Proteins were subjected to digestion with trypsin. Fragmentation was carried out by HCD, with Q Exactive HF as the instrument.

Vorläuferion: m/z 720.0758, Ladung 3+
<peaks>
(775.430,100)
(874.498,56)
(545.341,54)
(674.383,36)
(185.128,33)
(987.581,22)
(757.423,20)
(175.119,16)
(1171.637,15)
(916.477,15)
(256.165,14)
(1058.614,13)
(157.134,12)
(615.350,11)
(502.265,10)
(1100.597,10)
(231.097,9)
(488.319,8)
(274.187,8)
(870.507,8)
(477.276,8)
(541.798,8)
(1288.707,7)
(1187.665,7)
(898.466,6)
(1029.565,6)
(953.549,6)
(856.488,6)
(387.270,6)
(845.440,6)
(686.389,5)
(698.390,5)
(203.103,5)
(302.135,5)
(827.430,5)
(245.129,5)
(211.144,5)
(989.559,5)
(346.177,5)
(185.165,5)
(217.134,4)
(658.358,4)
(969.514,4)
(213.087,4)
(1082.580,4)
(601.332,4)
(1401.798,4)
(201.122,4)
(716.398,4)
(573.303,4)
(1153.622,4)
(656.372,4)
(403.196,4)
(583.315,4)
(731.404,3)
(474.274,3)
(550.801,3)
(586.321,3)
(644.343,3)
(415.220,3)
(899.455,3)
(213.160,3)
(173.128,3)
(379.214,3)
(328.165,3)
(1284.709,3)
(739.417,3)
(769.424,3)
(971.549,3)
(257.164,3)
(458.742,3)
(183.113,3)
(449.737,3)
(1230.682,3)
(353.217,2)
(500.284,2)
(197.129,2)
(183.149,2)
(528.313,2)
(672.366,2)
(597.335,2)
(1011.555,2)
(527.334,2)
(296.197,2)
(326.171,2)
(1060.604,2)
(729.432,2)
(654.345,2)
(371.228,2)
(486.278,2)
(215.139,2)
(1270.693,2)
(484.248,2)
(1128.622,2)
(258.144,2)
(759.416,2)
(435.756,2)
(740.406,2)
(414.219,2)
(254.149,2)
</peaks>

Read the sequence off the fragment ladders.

The 3+ precursor at m/z 720.0758 corresponds to a neutral mass of 2157.206 Da.

y ladder as read from the C-terminus, with water plus a proton (19.018) as the base:
y1 175.119: +156.101 = R
y2 274.187: +99.068 = V
y3 387.270: +113.083 = L/I
y4 488.319: +101.049 = T
y5 545.341: +57.022 = G
y6 674.383: +129.042 = E
y7 775.430: +101.047 = T
y8 874.498: +99.068 = V
y9 987.581: +113.083 = L/I
y10 1058.614: +71.033 = A
y11 1187.665: +129.051 = E
y12 1288.707: +101.042 = T
y13 1401.798: +113.091 = L/I
Difference between MH+ and the last y ion: 756.41 = an unassigned stretch

b series, read from the N-terminus, beginning at a proton (1.007):
b2 185.128: +184.121 = a mass that would fit A + L/I
b3 256.165: +71.037 = A
b4 353.217: +97.052 = P
b5 500.284: +147.067 = F
b6 601.332: +101.048 = T
b7 658.358: +57.026 = G
b8 757.423: +99.065 = V
b9 870.507: +113.084 = L/I
b10 971.549: +101.042 = T
b11 1100.597: +129.048 = E
b12 1171.637: +71.040 = A
b13 1284.709: +113.072 = L/I

From these steps alone: <gap 184.121>APFTGVLTEALVTEGTLVR. L is written for L/I.

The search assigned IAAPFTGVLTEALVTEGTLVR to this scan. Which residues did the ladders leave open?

IA weighs 184.121, for the gap of 184.121.
Total: 2157.205 Da calculated, 2157.206 Da from the precursor.

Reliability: 99%
Fragment annotation: {"a2": 157.13, "int VT-CO": 173.13, "y1": 175.12, "int VT-H2O": 183.11, "b2": 185.13, "int VL-CO": 185.17, "int LT-H2O": 197.13, "int VT": 201.12, "int TE-CO": 203.10, "int TE-H2O": 213.09, "int VL": 213.16, "int LT": 215.14, "int PF-CO": 217.13, "int TE": 231.10, "int PF": 245.13, "b3": 256.17, "int TGV": 258.14, "y2": 274.19, "int TEA": 302.14, "int PFT-H2O": 328.17, "int PFT": 346.18, "b4": 353.22, "int TGVL": 371.23, "y7-H2O²⁺": 379.21, "y3": 387.27, "int PFTG": 403.20, "int LTEA": 415.22, "y4": 488.32, "b5": 500.28, "int PFTGV": 502.27, "y5-H2O": 527.33, "y5-NH3": 528.31, "y5": 545.34, "b6": 601.33, "int PFTGVL": 615.35, "y6-H2O": 656.37, "b7": 658.36, "y6": 674.38, "a8": 729.43, "b8-H2O": 739.42, "b8": 757.42, "y7": 775.43, "y8-H2O": 856.49, "b9": 870.51, "y8": 874.50, "b10-H2O": 953.55, "b10": 971.55, "y9": 987.58, "y10": 1058.61, "b11-H2O": 1082.58, "b11": 1100.60, "b12-H2O": 1153.62, "b12": 1171.64, "y11": 1187.67, "y12-H2O": 1270.69, "b13": 1284.71, "y12": 1288.71, "y13": 1401.80}